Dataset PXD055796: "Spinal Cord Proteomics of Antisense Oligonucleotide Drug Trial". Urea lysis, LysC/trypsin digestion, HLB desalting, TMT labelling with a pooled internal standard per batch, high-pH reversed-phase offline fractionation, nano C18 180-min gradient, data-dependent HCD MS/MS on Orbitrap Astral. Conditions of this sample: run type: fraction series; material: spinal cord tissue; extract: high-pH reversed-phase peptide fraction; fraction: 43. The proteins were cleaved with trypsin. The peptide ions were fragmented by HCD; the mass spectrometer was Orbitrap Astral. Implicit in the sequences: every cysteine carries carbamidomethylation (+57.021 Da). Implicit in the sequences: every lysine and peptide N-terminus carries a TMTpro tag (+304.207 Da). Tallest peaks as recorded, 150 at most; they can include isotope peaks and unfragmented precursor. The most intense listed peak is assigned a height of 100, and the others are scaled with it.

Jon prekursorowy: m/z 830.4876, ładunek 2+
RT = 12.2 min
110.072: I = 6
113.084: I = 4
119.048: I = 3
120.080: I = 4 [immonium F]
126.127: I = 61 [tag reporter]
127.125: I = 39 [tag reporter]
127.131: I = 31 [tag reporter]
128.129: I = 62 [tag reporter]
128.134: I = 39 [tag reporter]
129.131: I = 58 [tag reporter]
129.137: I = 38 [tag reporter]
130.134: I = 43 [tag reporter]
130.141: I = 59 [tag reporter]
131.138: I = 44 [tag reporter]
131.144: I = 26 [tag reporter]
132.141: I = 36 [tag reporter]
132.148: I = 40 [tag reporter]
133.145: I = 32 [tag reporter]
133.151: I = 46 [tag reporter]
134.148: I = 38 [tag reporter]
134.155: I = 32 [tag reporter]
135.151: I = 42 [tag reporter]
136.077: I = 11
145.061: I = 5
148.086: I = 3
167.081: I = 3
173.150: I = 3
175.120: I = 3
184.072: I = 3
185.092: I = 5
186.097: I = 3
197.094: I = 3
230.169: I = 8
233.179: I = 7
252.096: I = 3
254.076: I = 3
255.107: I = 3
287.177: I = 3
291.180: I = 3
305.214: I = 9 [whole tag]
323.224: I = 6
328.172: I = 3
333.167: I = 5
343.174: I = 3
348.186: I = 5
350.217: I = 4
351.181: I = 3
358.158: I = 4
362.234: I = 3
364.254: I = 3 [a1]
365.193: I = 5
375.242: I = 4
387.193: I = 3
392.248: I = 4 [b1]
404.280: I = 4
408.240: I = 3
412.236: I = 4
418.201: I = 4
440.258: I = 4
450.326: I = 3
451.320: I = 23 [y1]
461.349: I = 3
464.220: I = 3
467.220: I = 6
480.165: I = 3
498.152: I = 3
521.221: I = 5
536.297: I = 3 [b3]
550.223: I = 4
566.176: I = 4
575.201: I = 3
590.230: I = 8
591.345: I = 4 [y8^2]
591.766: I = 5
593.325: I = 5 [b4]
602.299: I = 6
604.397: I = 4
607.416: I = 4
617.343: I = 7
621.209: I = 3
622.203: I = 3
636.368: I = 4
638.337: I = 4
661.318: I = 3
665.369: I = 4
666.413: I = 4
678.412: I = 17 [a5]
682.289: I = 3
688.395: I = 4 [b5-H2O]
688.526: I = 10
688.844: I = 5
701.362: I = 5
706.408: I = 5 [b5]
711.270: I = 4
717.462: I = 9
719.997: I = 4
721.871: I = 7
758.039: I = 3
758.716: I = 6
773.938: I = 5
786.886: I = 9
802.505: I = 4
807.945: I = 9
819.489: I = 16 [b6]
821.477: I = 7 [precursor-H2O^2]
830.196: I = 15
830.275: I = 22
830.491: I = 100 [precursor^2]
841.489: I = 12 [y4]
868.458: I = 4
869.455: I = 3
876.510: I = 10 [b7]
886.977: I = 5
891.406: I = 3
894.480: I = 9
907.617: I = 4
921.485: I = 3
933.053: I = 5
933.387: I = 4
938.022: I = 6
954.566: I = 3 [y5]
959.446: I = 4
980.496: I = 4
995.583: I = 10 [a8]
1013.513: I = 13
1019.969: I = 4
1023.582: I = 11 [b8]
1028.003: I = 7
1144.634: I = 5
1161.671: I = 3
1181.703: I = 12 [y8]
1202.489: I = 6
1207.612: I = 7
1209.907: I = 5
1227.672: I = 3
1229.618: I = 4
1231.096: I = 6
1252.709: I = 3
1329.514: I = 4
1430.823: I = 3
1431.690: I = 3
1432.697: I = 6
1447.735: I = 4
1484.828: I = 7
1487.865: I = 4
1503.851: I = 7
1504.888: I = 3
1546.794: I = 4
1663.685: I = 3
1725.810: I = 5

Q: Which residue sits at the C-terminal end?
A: It is lysine (K).

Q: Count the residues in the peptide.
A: Residue count: 10.

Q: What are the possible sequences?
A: SSGGLLGFWK
Probability: 99%

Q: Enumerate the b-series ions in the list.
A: b1, b3, b4, b5, b6, b7 and b8.

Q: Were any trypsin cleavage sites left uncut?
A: Zero.